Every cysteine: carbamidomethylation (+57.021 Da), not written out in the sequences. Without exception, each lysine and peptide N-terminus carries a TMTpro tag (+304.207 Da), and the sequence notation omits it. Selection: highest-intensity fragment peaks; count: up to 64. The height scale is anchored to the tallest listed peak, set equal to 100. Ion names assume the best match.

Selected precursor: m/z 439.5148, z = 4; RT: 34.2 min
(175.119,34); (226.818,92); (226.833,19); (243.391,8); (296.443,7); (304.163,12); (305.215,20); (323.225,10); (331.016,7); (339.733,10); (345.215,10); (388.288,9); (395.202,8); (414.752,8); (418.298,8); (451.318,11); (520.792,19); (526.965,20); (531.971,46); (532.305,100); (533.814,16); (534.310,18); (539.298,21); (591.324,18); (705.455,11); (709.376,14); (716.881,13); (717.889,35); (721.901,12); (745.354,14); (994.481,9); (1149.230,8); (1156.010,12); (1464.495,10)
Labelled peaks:
y1+: 175.119
y3++: 339.733
y7++: 533.814
y8++: 591.324
b1+: 418.298
b3++: 345.215
b7++: 539.298
intact tag: 305.215
Potential peptides:
1. LRDTSAEAKR: 99%
PTMs: only the fixed ones; Formula: C62[13C]14H133N19[15N]4O23; Monoisotopic mass: 1754.0296 Da; Matched intensity: 20%; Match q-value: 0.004; Residues the ladder does not order: T4-E7, A8-K9

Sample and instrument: Protease used: trypsin. The instrument used was Orbitrap Fusion Lumos.